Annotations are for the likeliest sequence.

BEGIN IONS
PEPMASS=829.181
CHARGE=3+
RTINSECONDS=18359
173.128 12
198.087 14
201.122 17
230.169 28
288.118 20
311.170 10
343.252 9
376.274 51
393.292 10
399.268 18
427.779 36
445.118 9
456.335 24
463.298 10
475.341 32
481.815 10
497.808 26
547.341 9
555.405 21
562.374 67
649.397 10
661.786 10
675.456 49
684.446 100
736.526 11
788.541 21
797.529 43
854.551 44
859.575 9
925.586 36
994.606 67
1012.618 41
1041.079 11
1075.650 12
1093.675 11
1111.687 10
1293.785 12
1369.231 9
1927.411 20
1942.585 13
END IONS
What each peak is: [(173.128, "VT-CO internal"), (201.122, "VT internal"), (230.169, "whole tag"), (288.118, "SEA internal"), (343.252, "b1"), (376.274, "y1"), (456.335, "b2"), (475.341, "y2"), (555.405, "b3"), (562.374, "y3"), (675.456, "y4"), (684.446, "b4"), (788.541, "y5"), (797.529, "b5"), (854.551, "b6"), (859.575, "y6"), (925.586, "b7"), (994.606, "b8-H2O"), (1012.618, "b8"), (1075.650, "y8"), (1093.675, "b9-H2O"), (1111.687, "b9"), (1293.785, "b11-H2O")]
Possible peptides:
1. (+229.16)-IIVELGASVVTVSEAIISVK(+229.16) (0.99)
PTMs: a TMT 6/10/11-plex tag on the N-terminus and a TMT 6/10/11-plex tag on K20; Elemental formula: C108[13C]8H203N23[15N]2O33; Share of listed intensity explained: 76%; Bond coverage: 16 of 19; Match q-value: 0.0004; Protein: Mucin-6 (MUC6, Q6W4X9); Protein positions: 97-116

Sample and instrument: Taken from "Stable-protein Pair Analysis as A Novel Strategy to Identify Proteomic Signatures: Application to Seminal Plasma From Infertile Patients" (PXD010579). The sample was taken from Homo sapiens. The sample: material: seminal plasma. Enzyme used for proteolysis: trypsin. MS2 spectra: HCD, acquired on LTQ Orbitrap Velos.